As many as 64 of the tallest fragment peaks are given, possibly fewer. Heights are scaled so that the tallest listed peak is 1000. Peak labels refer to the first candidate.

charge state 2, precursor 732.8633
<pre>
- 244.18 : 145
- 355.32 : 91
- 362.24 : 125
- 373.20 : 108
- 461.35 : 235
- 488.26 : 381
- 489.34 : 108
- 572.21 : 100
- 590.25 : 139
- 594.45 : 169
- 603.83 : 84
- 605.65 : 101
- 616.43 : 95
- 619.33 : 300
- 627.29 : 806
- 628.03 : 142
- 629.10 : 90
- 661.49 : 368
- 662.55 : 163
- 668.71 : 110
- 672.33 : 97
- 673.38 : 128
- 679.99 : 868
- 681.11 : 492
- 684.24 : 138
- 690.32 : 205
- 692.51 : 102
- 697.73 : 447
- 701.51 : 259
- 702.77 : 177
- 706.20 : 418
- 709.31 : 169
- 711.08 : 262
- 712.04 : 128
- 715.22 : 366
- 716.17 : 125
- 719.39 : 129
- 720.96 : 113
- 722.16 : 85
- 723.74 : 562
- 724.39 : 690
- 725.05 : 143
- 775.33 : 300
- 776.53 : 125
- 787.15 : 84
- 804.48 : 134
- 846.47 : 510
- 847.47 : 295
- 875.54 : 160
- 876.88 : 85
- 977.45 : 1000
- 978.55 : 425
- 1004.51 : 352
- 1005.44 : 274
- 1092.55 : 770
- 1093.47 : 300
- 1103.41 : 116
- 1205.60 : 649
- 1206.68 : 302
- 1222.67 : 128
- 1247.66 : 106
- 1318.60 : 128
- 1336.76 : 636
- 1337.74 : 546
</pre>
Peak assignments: 355.32 [b3-H2O]; 362.24 [y4]; 373.20 [b3]; 461.35 [y5]; 488.26 [b4]; 489.34 [b4 isotope]; 590.25 [y6]; 619.33 [b5]; 661.49 [y7]; 662.55 [y7 isotope]; 672.33 [b6-H2O]; 673.38 [b6-NH3]; 690.32 [b6]; 723.74 [p-H2O++]; 775.33 [y8]; 804.48 [b7]; 846.47 [y9]; 847.47 [y9 isotope]; 875.54 [b8]; 977.45 [y10]; 978.55 [y10 isotope]; 1004.51 [b9]; 1005.44 [b9 isotope]; 1092.55 [y11]; 1093.47 [y11 isotope]; 1103.41 [b10]; 1205.60 [y12]; 1206.68 [y12 isotope]; 1247.66 [b12]; 1318.60 [b13]; 1336.76 [y13]; 1337.74 [y13 isotope]
Proposed peptides:
#1 KMIDMANAEVGSAK [0.99]
Modified residues: none | Formula: C60H105N17O21S2 | Calculated mass: 1463.7112 Da | Error: +0.6 ppm | Backbone bonds with an ion: 12 of 13 | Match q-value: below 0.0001 | Measured neutral mass: 1463.712 Da | Order not shown by the fragments: G11-S12

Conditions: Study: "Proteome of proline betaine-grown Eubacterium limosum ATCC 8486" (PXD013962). Sample: Eubacterium limosum. Digestion protease: trypsin. The experiment used Orbitrap Fusion as its mass spectrometer. The fragment scans are low resolution (about ±0.5 m/z).